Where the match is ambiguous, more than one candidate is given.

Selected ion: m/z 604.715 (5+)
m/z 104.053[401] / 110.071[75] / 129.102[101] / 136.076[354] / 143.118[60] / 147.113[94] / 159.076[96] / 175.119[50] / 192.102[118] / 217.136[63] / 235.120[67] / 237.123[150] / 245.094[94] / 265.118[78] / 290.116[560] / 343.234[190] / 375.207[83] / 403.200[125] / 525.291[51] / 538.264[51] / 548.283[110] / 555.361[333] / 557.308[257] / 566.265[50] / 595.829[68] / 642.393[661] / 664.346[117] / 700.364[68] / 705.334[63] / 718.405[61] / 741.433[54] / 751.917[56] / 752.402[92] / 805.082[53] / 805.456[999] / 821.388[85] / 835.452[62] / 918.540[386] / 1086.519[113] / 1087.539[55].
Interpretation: YTGTIASGHYAIDPHKIFPIHNGADPVK
P(correct): 0.90
Other contenders: -
Modified residues: none
Cleavages seen: 7 of 27
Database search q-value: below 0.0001
Taxon: Akkermansia muciniphila
Precursor neutral mass: 3018.539 Da
Residues whose order the peaks leave open: Y1-T2, G3-A6, S7-D13, P14-H15, K16-H21, N22-D25, P26-V27
Assigned peaks: 110.071 imm(H); 129.102 y1-H2O; 136.076 imm(Y); 147.113 y1; 237.123 a2; 265.118 b2; 343.234 y3; 557.308 y15^3+; 700.364 y7; 718.405 y13^2+; 805.082 y22^3+; 835.452 y15^2+
Looks chimeric with: TGMLYSPAIVR, 2+, precursor 604.33. Ions: 159.076 b2; 175.119 y1; 290.116 b3; 403.200 b4; 555.361 y5; 566.265 b5; 642.393 y6; 805.456 y7; 821.388 b8; 918.540 y8

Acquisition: This sample is of Akkermansia muciniphila ATCC BAA-835 origin. Recorded for this sample: strain: MucT (ATCC BAA-835); material: cells; medium: basal medium; treatment: vehicle control; time: 21 h. The proteins underwent trypsin digestion. How were the spectra acquired? On Orbitrap Exploris 480, using HCD.